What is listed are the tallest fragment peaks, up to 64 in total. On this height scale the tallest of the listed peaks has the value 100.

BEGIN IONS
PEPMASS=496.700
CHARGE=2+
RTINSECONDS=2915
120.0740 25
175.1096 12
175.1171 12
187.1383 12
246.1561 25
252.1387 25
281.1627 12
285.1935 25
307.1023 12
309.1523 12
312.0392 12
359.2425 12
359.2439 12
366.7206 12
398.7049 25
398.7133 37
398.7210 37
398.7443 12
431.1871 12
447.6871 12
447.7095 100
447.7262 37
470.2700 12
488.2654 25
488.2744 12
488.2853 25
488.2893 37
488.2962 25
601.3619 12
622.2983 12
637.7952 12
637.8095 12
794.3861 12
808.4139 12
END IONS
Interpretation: GS[+79.9663]S[+79.9663]IELAR
Estimated probability: 99%
Intensity explained: 28% | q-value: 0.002 | Observed mass: 991.385 Da
Interpreted peaks: 175.1171 y(1)+ | 246.1561 y(2)+ | 359.2425 y(3)+ | 488.2853 y(4)+ | 601.3619 y(5)+ | 470.2700 y(4)-H2O+ | 447.7095 precursor-H3PO4++

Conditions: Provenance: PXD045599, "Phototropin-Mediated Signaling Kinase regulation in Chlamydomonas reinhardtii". Source species: Chlamydomonas reinhardtii. Protease: trypsin. The data come from TripleTOF 5600.